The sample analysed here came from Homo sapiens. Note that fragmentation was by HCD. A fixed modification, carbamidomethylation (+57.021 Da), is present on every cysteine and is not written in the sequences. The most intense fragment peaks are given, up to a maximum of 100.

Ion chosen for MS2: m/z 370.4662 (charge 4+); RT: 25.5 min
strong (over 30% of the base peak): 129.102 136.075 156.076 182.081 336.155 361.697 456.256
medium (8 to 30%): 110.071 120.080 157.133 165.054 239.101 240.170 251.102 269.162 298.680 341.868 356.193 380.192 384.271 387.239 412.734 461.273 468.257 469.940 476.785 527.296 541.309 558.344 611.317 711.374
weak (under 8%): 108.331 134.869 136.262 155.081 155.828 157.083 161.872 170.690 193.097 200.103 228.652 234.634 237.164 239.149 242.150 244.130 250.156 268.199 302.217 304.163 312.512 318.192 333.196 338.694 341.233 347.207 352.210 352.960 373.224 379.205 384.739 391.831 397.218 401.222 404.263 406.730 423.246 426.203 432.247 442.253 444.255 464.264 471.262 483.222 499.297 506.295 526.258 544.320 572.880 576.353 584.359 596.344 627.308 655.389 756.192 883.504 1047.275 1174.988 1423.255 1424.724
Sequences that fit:
- ALRDAKLDKAQIH (almost certain, 99%)
Modifications: none; Elemental formula: C64H111N21O19; Calculated mass: 1477.8365 Da; Backbone bonds with an ion: 12 of 12; Neutral mass: 1477.836 Da; Order not shown by the fragments: none
Peak assignments:
y1 156.076
y2 269.162
y3 397.218
y4 468.257
y4++ 234.634
y5 596.344
y5++ 298.680
y6 711.374
y6++ 356.193
y7++ 412.734
y8++ 476.785
y8+++ 318.192
y9+++ 341.868
y11+++ 432.247
y12+++ 469.940
b3 341.233
b4 456.256
b5 527.296
b6 655.389
b7++ 384.739
b8 883.504
b8++ 442.253
b9++ 506.295
y3-NH3 380.192
a2 157.133
a5 499.297
Imm-H 110.071